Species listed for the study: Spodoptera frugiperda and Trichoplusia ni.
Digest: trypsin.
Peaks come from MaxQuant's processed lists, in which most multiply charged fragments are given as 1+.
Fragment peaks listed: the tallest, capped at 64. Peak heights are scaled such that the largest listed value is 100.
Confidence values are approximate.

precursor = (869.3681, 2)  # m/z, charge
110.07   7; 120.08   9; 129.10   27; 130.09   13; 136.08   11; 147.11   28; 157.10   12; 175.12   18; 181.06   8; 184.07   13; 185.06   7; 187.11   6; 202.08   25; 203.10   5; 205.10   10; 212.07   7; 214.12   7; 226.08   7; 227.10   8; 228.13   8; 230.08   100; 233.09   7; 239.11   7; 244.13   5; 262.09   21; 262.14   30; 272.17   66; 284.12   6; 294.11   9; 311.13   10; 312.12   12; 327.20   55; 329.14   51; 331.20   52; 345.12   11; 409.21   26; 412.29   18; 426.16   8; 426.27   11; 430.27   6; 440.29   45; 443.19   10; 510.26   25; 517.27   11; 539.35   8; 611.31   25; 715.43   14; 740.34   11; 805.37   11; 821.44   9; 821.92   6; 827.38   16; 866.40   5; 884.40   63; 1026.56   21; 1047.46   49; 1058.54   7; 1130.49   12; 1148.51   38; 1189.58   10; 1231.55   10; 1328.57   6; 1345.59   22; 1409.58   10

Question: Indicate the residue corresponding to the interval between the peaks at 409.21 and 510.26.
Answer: Measured gap 101.05 versus residue mass 101.05: a match to threonine (T).

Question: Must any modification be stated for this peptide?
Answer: Yes. What should be reported: oxidation on M5.

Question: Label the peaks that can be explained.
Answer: immonium F at 120.08 | y1-H2O at 129.10 | y1-NH3 at 130.09 | immonium Y at 136.08 | y1 at 147.11 | a2 at 202.08 | internal TT at 203.10 | b2-H2O at 212.07 | internal VN at 214.12 | b2 at 230.08 | y2-H2O at 244.13 | internal NM(ox) at 262.09 | y2 at 262.14 | b3-H2O at 311.13 | b3-NH3 at 312.12 | b3 at 329.14 | y3 at 409.21 | b4-NH3 at 426.16 | b4 at 443.19 | y4 at 510.26 | y5 at 611.31 | y6 at 740.34 | y7 at 827.38 | y8 at 884.40 | y9 at 1047.46 | y10-H2O at 1130.49 | y10 at 1148.51 | y11-CH4SO at 1231.55 | y12-CH4SO at 1345.59 | y12 at 1409.58

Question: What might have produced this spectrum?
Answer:
1. NDVNM(ox)TYGSETTFDK (prob. 99%)

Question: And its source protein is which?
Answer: Kinesin-like protein KIF20B isoform X1 (LOC118276358, A0A9R0EDD0, Spodoptera frugiperda), residues 764 to 778 (other genes whose proteins hold it: 1).

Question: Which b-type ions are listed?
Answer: b2, b3 and b4.